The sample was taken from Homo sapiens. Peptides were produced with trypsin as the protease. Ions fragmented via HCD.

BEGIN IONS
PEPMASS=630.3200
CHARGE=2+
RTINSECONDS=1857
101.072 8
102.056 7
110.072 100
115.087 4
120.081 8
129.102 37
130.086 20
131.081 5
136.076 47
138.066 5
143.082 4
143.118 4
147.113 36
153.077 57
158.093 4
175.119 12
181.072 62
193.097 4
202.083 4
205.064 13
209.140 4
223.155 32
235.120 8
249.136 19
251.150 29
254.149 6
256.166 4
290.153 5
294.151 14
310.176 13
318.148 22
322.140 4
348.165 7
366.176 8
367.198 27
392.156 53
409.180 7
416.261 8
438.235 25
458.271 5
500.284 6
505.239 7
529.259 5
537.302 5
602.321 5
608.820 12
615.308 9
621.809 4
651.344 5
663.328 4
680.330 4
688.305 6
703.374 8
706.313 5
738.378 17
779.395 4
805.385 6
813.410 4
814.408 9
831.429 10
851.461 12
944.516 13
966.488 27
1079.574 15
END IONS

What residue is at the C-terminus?
Lysine, symbol K.

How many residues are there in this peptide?
A total of 11 residues.

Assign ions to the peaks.
147.113 y1 +K | 310.176 y2 +Y | 367.198 y3 +G | 438.235 y4 +A | 537.302 y5 +V | 651.344 y6 +N | 738.378 y7 +S | 851.461 y8 +L | 966.488 y9 +D | 1079.574 y10 +L | 181.072 b1 +[Carbamyl]-H | 409.180 b3 +LD | 129.102 y1-H2O | 130.086 y1-NH3 | 706.313 b6-NH3 | 805.385 b7-NH3 | 153.077 a1 | 621.809 p-NH3^2+ | 202.083 internal SN | 110.072 imm H | 136.076 imm Y

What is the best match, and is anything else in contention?
[Carbamyl]-HLDLSNVAGYK
Certainty: 99%

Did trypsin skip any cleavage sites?
None were missed.

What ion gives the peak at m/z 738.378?
That's y7 at m/z 738.378, in other words the last 7 residues (SNVAGYK), charge 1+.

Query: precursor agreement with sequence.
The calculated value is m/z 630.3226, and the resulting error is -4.1 ppm.

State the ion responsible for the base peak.
Ion: imm H. m/z: 110.072. Corresponds to the immonium ion of histidine.